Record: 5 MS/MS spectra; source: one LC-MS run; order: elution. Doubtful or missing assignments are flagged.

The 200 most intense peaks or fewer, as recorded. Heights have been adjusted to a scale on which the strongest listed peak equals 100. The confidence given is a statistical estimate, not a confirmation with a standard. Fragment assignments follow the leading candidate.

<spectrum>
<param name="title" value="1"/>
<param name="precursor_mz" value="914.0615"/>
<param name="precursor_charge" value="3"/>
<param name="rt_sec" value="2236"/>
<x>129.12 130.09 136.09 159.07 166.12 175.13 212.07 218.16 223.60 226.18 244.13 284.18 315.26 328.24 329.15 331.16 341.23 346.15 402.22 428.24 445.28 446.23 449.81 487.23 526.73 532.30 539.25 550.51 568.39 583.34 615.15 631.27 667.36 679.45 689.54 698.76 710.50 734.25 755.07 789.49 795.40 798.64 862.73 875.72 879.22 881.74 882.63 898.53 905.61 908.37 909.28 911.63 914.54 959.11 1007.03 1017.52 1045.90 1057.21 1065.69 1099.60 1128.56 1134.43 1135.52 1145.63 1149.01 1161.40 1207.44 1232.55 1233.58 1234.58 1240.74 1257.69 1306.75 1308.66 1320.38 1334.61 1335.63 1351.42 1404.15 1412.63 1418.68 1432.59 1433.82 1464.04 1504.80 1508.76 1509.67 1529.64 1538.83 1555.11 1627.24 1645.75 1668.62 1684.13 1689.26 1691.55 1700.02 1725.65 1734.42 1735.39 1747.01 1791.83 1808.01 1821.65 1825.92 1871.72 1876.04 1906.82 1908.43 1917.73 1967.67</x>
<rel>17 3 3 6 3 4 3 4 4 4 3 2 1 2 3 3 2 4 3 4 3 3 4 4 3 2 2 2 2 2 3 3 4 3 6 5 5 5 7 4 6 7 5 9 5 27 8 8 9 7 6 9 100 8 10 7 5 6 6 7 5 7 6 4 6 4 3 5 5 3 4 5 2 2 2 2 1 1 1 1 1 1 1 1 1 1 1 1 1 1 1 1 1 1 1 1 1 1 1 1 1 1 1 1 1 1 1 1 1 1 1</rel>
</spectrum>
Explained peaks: 218.16 [y(2)], 346.15 [y(3)], 445.28 [y(4)], 631.27 [y(6)], 734.25 [y(7)], 1145.63 [y(10)], 1232.55 [y(11)], 1432.59 [y(13)], 1306.75 [y(23)(2+)], 212.07 [b(3)(2+)], 667.36 [b(5)], 795.40 [b(6)], 1308.66 [b(11)], 698.76 [b(12)(2+)], 1508.76 [b(13)], 755.07 [b(13)(2+)], 798.64 [b(14)(2+)], 862.73 [b(15)(2+)], 129.12 [y(1)-H2O], 328.24 [y(3)-H2O], 329.15 [y(3)-NH3], 428.24 [y(4)-NH3], 1134.43 [y(11)-H3PO4], 1334.61 [y(13)-H3PO4], 875.72 [y(17)-H3PO4(2+)], 1257.69 [y(23)-H3PO4(2+)], 689.54 [b(12)-H2O(2+)], 789.49 [b(14)-H2O(2+)], 1099.60 [b(20)-H3PO4(2+)], 881.74 [precursor-H3PO4(3+)], 908.37 [precursor-H2O(3+)], 136.09 [imm. Y], 1135.52 [y(11)-H3PO4 isotope], 1233.58 [y(11) isotope], 1335.63 [y(13)-H3PO4 isotope]
ID: KMYEDKPLSSESLSES(+79.97)DCGEVQAK
Estimated confidence: 65%
Competing matches: KMYEDKPLSSESLS(+79.97)ESDCGEVQAK (25%)
Measured neutral mass: 2739.163 Da

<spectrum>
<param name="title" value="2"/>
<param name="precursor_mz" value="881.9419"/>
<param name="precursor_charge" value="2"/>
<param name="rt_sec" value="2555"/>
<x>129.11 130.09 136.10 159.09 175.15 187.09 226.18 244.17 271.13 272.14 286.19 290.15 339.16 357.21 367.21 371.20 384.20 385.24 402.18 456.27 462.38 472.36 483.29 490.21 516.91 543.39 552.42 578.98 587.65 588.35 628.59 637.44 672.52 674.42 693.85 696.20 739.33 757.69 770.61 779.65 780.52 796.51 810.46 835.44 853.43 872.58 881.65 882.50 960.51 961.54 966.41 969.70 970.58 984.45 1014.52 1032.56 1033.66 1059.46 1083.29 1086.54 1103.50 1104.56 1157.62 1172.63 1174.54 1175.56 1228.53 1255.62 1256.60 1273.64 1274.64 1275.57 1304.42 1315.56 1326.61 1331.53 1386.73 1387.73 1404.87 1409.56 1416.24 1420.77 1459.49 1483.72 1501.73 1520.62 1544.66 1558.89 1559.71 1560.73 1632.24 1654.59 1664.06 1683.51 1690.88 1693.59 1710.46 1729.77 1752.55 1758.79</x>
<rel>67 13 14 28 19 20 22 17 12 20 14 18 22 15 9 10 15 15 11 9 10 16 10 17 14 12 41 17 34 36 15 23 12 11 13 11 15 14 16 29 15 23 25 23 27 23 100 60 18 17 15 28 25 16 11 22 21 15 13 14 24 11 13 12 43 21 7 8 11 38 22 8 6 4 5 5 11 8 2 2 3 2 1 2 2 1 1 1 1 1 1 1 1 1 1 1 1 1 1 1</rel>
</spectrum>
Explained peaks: 490.21 [y(5)], 1420.77 [y(14)], 472.36 [b(4)], 674.42 [b(6)], 1032.56 [b(9)], 516.91 [b(9)(2+)], 1103.50 [b(10)], 552.42 [b(10)(2+)], 1174.54 [b(11)], 1273.64 [b(12)], 637.44 [b(12)(2+)], 1386.73 [b(13)], 693.85 [b(13)(2+)], 1501.73 [b(14)], 244.17 [y(3)-H2O], 1014.52 [b(9)-H2O], 1086.54 [b(10)-NH3], 1157.62 [b(11)-NH3], 1255.62 [b(12)-H2O], 1256.60 [b(12)-NH3], 1483.72 [b(14)-H2O], 187.09 [a(2)], 872.58 [precursor-H2O(2+)], 1104.56 [b(10) isotope], 1175.56 [b(11) isotope], 1274.64 [b(12) isotope], 1387.73 [b(13) isotope]
ID: TLKEDSTQEAAVLN(+0.98)GVS
Estimated confidence: 98%
Monoisotopic mass: 1761.8632 Da
Share of listed intensity explained: 30%
Measured neutral mass: 1761.869 Da

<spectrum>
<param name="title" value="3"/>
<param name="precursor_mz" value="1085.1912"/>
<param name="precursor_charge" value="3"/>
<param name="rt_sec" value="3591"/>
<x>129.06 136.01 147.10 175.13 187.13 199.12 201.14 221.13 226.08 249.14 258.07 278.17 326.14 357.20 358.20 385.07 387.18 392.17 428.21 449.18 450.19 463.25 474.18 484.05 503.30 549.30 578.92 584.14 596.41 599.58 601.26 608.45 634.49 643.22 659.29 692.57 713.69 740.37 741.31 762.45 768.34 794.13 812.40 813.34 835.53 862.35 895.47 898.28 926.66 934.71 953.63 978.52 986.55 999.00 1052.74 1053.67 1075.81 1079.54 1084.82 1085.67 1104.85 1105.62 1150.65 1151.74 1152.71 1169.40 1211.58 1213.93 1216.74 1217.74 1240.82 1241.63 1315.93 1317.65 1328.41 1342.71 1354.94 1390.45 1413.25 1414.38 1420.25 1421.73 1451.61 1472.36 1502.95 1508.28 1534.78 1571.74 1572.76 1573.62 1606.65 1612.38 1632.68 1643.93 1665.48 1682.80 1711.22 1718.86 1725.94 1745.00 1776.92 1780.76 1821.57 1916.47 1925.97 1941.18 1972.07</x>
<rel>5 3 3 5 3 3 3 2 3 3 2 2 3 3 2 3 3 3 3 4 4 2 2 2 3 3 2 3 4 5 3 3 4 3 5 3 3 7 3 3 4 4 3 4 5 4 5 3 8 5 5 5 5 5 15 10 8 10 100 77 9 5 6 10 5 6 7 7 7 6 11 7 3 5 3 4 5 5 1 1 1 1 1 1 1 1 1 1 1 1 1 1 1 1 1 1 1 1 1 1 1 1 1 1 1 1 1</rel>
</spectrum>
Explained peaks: 147.10 [y(1)], 278.17 [y(2)], 643.22 [y(5)], 740.37 [y(6)], 1216.74 [y(10)], 1317.65 [y(11)], 999.00 [y(17)(2+)], 1240.82 [y(22)(2+)], 1354.94 [y(24)(2+)], 1390.45 [y(25)(2+)], 474.18 [b(5)], 659.29 [b(7)], 812.40 [b(9)-H2O], 813.34 [b(9)-NH3], 1421.73 [b(27)-H2O(2+)], 136.01 [imm. Y], 741.31 [y(6) isotope], 1217.74 [y(10) isotope]
ID: GVVSMANNGPNTNGSQFFITYGKQPHLDMK isolated at M+1
Estimated confidence: 80%
Competing matches: GVVSMANNGPNTN(+0.98)GSQFFITYGKQPHLDMK (10%)
Measured neutral mass: 3252.552 Da (M+1 peak)

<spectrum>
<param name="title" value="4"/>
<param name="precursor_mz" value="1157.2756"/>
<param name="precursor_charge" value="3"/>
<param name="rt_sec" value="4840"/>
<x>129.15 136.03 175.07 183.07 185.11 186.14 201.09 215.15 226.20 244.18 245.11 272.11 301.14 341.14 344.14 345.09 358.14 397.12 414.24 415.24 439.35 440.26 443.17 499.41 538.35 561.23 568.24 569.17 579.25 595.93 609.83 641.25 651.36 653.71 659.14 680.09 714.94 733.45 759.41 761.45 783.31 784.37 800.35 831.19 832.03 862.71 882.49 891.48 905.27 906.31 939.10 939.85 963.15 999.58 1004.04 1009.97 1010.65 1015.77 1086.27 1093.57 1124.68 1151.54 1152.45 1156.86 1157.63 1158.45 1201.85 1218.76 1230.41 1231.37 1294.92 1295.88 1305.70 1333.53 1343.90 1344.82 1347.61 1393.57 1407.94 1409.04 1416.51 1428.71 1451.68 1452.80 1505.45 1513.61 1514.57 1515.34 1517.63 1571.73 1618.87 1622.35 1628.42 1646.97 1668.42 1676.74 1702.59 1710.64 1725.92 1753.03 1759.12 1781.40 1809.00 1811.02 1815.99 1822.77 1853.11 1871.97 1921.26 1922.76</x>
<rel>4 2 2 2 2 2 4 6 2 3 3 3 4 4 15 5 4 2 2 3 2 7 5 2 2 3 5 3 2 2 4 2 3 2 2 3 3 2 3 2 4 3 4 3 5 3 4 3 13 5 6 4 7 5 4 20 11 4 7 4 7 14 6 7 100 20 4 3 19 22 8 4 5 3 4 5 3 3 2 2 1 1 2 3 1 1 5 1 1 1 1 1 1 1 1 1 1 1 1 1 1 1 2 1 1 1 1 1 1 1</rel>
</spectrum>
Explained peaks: 244.18 [y(2)], 301.14 [y(3)], 414.24 [y(4)], 561.23 [y(5)], 733.45 [y(7)], 999.58 [y(9)], 1451.68 [y(13)], 1809.00 [y(16)], 905.27 [y(16)(2+)], 1230.41 [y(22)(2+)], 1294.92 [y(23)(2+)], 1514.57 [y(28)(2+)], 1086.27 [y(30)(3+)], 215.15 [b(2)], 344.14 [b(3)], 443.17 [b(4)], 783.31 [b(8)], 882.49 [b(9)], 1305.70 [b(13)], 653.71 [b(13)(2+)], 1759.12 [b(17)], 1871.97 [b(18)], 129.15 [y(1)-H2O], 226.20 [y(2)-H2O], 1505.45 [y(28)-H2O(2+)], 415.24 [a(4)], 1009.97 [b(19)(2+) or y(28)(3+)], 1151.54 [precursor-H2O(3+)]
ID: VDEVPDGAVKPPTN(+0.98)KLPIFFFGTHETAFLGPK
Estimated confidence: 85%
Monoisotopic mass: 3468.7969 Da
Share of listed intensity explained: 31%
Measured neutral mass: 3468.805 Da

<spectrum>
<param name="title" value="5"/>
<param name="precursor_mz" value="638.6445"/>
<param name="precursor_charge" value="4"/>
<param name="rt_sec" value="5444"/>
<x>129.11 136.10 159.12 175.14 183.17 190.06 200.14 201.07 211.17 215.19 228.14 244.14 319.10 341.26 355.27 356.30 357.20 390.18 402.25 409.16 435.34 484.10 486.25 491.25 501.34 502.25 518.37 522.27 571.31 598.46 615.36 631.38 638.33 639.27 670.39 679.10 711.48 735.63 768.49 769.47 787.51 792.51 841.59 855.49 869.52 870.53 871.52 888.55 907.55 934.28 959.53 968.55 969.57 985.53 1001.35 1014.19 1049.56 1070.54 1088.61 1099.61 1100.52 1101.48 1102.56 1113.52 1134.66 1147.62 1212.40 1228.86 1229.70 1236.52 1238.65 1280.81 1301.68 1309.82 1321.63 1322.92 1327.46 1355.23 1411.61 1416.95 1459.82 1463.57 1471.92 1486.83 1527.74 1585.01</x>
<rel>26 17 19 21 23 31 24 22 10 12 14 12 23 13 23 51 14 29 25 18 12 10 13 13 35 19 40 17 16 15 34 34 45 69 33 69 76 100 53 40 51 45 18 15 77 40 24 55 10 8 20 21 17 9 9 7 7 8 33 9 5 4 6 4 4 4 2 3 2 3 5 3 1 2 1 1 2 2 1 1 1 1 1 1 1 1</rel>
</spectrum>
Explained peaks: 175.14 [y(1)], 402.25 [y(3)], 501.34 [y(4)], 711.48 [y(6)], 356.30 [y(6)(2+)], 768.49 [y(7)], 869.52 [y(8)], 435.34 [y(8)(2+)], 968.55 [y(9)], 355.27 [b(3)], 615.36 [b(5)], 1099.61 [b(9)], 679.10 [b(12)(2+)], 735.63 [b(13)(2+)], 841.59 [b(15)(2+)], 129.11 [a(1)], 228.14 [a(2)], 670.39 [b(12)-H2O(2+) or b(12)-NH3(2+)], 870.53 [y(8) isotope], 969.57 [y(9) isotope], 1100.52 [b(9) isotope]
ID: RVVFLKQLDSGLLLVTGPLVINR isolated at M+1
Estimated confidence: 99%
Monoisotopic mass: 2549.5421 Da
Share of listed intensity explained: 44%
Measured neutral mass: 2550.549 Da (M+1 peak)

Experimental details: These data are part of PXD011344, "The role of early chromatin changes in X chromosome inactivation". The sample is from Mus musculus. Experimental condition: strain: TX1072 female embryonic stem cell line or derived clone; material: embryonic stem cell nuclear extract; extract: anti-FLAG immunoprecipitation, on-bead digest. Protein digestion was performed with trypsin. Spectra were recorded on Orbitrap Fusion using HCD fragmentation. Fragment tolerance: 0.5 m/z.